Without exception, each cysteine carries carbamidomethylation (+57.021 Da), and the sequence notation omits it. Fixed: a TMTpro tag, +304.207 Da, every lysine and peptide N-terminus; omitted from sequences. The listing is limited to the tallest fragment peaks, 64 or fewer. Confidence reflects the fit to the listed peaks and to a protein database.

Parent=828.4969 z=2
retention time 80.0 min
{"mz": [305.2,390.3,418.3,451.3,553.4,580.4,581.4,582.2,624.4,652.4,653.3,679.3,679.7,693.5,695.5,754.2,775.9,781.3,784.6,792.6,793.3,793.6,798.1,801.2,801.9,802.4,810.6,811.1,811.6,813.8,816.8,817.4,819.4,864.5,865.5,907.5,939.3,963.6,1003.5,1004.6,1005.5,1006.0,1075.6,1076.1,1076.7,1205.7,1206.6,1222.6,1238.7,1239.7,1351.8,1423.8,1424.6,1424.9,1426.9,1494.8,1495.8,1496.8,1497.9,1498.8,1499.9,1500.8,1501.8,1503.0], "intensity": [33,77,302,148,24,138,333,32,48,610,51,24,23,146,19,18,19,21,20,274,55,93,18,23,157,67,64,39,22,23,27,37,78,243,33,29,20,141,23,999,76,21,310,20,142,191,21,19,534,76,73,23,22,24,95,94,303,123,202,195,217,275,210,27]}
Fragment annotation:
451.3: y1
580.4: y2
693.5: y3
792.6: y4
907.5: y5
1004.6: y6
1075.6: y7
1238.7: y8
418.3: b1
581.4: b2
652.4: b3
864.5: b5
963.6: b6
1076.7: b7
1205.7: b8
390.3: a1
553.4: a2
624.4: a3
819.4: parent-H2O 2+
582.2: b2 iso1
653.3: b3 iso1
865.5: b5 iso1
1005.5: y6 iso1
1206.6: b8 iso1
1239.7: y8 iso1
Candidate sequences:
#1 LYAPDVLEK (prob. 99%)
Elemental formula: C65[13C]14H128N12[15N]4O21
Precursor mass error: +0.1 ppm
Explained intensity: 64%
Cleavages seen: 8 of 8
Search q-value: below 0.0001
Protein: Enoyl-CoA hydratase (KY5_6275, A0A291QIL3)
Taxon: Streptomyces formicae
Observed mass: 1654.979 Da
Stretches of unproven order: none

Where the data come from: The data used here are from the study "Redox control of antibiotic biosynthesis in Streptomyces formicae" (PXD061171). Sample organism: Streptomyces formicae. Recorded for this sample: material: whole-cell biomass; medium: SFM agar; time: 5 days growth. Digestion: trypsin. The mass spectrometer used was Orbitrap Eclipse, with CID as the fragmentation method. Fragment masses are of low resolution, good to about 0.5 m/z.